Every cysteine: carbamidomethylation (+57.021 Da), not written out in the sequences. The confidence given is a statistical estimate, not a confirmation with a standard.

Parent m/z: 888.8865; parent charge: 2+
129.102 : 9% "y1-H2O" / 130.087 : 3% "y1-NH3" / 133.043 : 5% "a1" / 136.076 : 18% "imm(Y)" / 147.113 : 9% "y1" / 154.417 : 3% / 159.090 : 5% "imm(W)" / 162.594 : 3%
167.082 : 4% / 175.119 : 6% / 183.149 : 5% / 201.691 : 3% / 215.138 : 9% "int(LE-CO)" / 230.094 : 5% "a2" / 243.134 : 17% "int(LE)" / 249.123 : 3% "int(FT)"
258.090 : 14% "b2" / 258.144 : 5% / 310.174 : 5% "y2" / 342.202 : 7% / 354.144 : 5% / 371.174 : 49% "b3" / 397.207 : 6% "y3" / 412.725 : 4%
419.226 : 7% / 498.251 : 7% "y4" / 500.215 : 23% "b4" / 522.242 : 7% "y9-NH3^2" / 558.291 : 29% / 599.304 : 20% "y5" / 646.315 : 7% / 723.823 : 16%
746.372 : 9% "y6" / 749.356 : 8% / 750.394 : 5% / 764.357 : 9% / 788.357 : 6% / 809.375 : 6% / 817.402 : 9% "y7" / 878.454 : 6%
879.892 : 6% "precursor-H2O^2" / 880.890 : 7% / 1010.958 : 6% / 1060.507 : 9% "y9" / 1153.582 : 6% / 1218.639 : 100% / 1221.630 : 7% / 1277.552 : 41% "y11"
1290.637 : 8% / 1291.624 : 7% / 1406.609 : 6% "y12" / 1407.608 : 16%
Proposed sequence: CPLEGCGWAFTTSYK
Conf.: very strong
Modifications: only the fixed ones
Chemical formula: C79H113N19O24S2
Precursor mass error: -3.5 ppm
Intensity explained: 50%
Bond coverage: 11 of 14
From protein: Zinc finger protein ZXDC (ZXDC, Q2QGD7)
Organism: Homo sapiens
Measured neutral mass: 1775.758 Da
Residues the ladder does not order: C1-P2, G5-C6, G7-W8

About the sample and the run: Sample origin: Homo sapiens. The sample: strain: K562; treatment: none (nuclear proteome); extract: nuclear extract, FASP digest; method: label-free, SAX fractionation; fraction: SAX pH 6. Peptides were generated by digestion with trypsin. Fragmentation | HCD.